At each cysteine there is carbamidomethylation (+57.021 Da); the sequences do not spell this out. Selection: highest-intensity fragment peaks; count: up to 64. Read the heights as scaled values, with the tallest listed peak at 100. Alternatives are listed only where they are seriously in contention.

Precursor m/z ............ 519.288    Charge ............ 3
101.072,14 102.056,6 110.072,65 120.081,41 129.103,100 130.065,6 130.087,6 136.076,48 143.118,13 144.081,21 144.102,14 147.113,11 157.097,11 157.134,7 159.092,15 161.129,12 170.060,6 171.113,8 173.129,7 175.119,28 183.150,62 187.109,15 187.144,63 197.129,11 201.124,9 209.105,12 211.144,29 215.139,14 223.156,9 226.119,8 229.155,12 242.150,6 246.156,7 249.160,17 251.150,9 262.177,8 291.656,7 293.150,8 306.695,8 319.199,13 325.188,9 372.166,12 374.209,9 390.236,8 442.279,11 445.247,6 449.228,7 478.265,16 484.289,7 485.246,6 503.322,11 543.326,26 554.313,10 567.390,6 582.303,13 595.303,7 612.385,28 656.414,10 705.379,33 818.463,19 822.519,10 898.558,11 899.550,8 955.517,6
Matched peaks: no ion series assigned
Assignment: none found
Observed mass: 1554.842 Da

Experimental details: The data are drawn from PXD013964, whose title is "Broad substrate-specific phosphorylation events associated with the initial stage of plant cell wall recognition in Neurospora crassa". In terms of species, the sample is from Neurospora crassa. Recorded for this sample: strain: FGSC 2489; genotype: wild type; medium: Vogel's salts, pre-grown on 2% sucrose; treatment: D-galacturonic acid + L-rhamnose; dose: 1 mM each; time: 2 minute. Peptides were produced with trypsin as the protease. Run on Q Exactive.